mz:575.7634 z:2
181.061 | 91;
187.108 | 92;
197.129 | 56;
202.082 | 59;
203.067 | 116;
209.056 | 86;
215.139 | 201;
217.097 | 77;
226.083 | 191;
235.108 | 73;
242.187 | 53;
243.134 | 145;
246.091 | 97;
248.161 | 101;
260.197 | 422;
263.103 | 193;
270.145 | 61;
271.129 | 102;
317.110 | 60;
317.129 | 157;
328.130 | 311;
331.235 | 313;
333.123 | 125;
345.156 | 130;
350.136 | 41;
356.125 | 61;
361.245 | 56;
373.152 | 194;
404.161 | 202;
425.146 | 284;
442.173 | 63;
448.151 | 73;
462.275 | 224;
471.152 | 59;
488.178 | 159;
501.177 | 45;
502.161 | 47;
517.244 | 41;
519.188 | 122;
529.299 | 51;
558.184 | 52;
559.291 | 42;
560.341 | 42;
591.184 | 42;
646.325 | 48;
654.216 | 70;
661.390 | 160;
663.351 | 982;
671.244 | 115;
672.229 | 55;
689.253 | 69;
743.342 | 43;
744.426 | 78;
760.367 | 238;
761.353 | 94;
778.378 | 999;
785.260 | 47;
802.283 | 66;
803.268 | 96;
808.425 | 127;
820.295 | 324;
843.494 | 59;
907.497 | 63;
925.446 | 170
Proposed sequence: [Glu->pyro-Glu]-ENFDSNMAIK, leaning
Neutral mass: 1149.512 Da
Peak labels: 202.082 internal SN; 203.067 internal DS; 209.056 b2-NH3; 226.083 b2; 235.108 internal FD-CO; 242.187 y2-H2O; 246.091 internal NM; 260.197 y2; 263.103 internal FD; 317.110 internal DSN; 317.129 internal NMA; 331.235 y3; 333.123 internal SNM; 345.156 a3; 350.136 internal FDS; 356.125 b3-NH3; 373.152 b3; 404.161 internal SNMA; 448.151 internal DSNM; 462.275 y4; 471.152 b4-NH3; 488.178 b4; 558.184 b5-NH3; 559.291 y5-NH3; 646.325 y6-NH3; 663.351 y6; 671.244 b6-H2O; 672.229 b6-NH3; 689.253 b6; 760.367 y7-H2O; 761.353 y7-NH3; 778.378 y7; 802.283 b7-H2O; 803.268 b7-NH3; 820.295 b7; 925.446 y8

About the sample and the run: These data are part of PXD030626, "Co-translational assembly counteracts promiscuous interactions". Origin (species): Saccharomyces cerevisiae. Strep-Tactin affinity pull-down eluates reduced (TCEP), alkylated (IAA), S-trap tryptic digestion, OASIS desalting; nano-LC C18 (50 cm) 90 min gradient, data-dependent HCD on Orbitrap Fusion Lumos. Sample conditions: material: affinity pull-down eluate. Proteolysis: trypsin. Mass spectrometer: Orbitrap Fusion Lumos. Fragments with a clear isotope pattern were recalculated as singly charged ions.